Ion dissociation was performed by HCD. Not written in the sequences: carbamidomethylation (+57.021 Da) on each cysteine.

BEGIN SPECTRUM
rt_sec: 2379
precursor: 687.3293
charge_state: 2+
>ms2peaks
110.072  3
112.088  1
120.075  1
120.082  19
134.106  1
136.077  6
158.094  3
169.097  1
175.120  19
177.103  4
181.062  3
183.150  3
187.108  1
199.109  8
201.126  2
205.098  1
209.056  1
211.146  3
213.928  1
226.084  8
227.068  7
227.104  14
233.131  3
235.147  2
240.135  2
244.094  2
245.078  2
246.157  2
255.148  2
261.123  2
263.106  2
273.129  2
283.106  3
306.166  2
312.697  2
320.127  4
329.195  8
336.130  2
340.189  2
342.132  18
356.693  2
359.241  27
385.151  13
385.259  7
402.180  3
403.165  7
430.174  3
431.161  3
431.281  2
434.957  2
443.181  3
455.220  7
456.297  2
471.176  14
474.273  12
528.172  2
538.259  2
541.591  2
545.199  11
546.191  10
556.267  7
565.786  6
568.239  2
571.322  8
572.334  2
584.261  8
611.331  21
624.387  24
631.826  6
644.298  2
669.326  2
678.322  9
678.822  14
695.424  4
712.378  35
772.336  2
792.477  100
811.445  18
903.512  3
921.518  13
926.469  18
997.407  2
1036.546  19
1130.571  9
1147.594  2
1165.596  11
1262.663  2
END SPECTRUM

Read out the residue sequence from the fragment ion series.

The precursor appears at m/z 687.3293 with charge 2+; its neutral mass is 1372.644 Da.

We read the y series from the C-terminus, starting from water plus a proton (19.018):
y1 175.120: +156.102 = R
y2 246.157: +71.037 = A
y3 359.241: +113.084 = L/I
y4 474.273: +115.032 = D
y5 611.331: +137.058 = H
y6 712.378: +101.047 = T
y7 811.445: +99.067 = V
y8 926.469: +115.024 = tentatively D
y10 1130.571: +204.102 = a gap, perhaps F + G
From the final y ion to the full peptide (MH+): 243.08 = a gap, perhaps D + Q, or E + N

Result: [gap 243.08][gap 204.102][gap 115.024]VTHDLAR, incomplete where a mass is shown. I and L are not distinguished.

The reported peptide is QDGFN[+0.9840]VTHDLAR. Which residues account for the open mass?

QD accounts for the 243.08 gap (calc. 243.086).
GF accounts for the 204.102 gap (calc. 204.090).
N[+0.9840] accounts for the 115.024 gap (calc. 115.027).
Its calculated mass is 1372.637 Da, and the precursor gives 1372.644.

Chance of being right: 99%
Fragment matches: imm(H) 110.07 | imm(R-NH3) 112.09 | imm(F) 120.08 | y1-NH3 158.09 | y1 175.12 | int. GF-CO 177.10 | int. VT 201.13 | int. GF 205.10 | b2-H2O 226.08 | b2-NH3 227.07 | b2 244.09 | y2 246.16 | int. FN[+0.9840] 263.11 | b3-H2O 283.11 | int. DGF 320.13 | y6++ 356.69 | y3 359.24 | b4-H2O 430.17 | b4-NH3 431.16 | y4 474.27 | b5-H2O 545.20 | b5-NH3 546.19 | y10++ 565.79 | y5 611.33 | precursor-H2O++ 678.32 | precursor-NH3++ 678.82 | y6 712.38 | y7 811.45 | y8 926.47 | b9-H2O 997.41 | y10 1130.57